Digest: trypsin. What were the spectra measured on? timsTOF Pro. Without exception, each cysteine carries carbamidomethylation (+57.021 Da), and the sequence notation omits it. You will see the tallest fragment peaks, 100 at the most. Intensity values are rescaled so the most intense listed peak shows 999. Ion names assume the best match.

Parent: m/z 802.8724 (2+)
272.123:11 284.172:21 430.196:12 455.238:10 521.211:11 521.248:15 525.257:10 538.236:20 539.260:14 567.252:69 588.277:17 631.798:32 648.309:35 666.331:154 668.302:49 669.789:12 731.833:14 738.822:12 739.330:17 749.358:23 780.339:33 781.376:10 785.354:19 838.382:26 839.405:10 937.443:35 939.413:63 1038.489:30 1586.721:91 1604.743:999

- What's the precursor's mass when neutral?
  (m/z − 1.00728) × 2 = 1603.730 Da.

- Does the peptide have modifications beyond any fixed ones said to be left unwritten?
  No, none to report.

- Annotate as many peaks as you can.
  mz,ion
272.123,internal AAE
284.172,y2
430.196,b5
455.238,y4
539.260,a6
567.252,b6
588.277,y11(2+)
631.798,y12(2+)
666.331,y6
668.302,b7
731.833,y14(2+)
749.358,b8-H2O
838.382,y8
937.443,y9
939.413,b10
1038.489,y10
1604.743,p

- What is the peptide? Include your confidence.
  AAAESHTVGDPNGNHK
Probability correct: 99%

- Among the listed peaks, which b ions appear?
  b5, b6, b7 and b10.